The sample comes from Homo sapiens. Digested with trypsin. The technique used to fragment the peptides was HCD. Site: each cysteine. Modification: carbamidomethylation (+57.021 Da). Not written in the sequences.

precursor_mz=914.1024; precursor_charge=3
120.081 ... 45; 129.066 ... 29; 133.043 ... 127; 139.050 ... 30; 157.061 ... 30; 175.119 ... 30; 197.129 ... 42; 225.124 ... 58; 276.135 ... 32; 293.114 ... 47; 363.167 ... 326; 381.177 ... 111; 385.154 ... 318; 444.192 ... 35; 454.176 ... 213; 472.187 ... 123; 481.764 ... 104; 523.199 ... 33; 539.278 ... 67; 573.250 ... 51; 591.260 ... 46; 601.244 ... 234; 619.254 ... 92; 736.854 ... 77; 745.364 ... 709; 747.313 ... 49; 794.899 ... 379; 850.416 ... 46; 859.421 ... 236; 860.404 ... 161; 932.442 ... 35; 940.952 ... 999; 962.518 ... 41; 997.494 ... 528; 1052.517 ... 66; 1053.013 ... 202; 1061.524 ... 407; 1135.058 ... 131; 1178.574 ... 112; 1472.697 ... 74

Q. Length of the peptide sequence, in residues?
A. Residue count: 22.

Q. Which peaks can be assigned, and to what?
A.
175.119  y1
962.518  y8
481.764  y8(2+)
539.278  y9(2+)
745.364  y12(2+)
794.899  y13(2+)
859.421  y14(2+)
940.952  y15(2+)
997.494  y16(2+)
1061.524  y17(2+)
1135.058  y18(2+)
1178.574  y19(2+)
225.124  b2
385.154  b3
472.187  b4
619.254  b5
747.313  b6
860.404  b7
1472.697  y12-NH3
736.854  y12-NH3(2+)
850.416  y14-H2O(2+)
932.442  y15-NH3(2+)
1052.517  y17-H2O(2+)
1053.013  y17-NH3(2+)
454.176  b4-H2O
601.244  b5-H2O
197.129  a2
444.192  a4
591.260  a5
276.135  int FQ
293.114  int YE
363.167  int SFQ
523.199  int CSFQ
120.081  F immonium
133.043  C(cam) immonium

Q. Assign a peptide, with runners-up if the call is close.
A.
  [Gln->pyro-Glu]-QLCSFQIYEVPWEDRMSLVNSR, confident

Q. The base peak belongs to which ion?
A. You are looking at y15(2+) at m/z 940.952, which corresponds to the last 15 residues (YEVPWEDRMSLVNSR), charge 2+.

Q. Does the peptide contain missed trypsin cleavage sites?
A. 1 missed, following R15.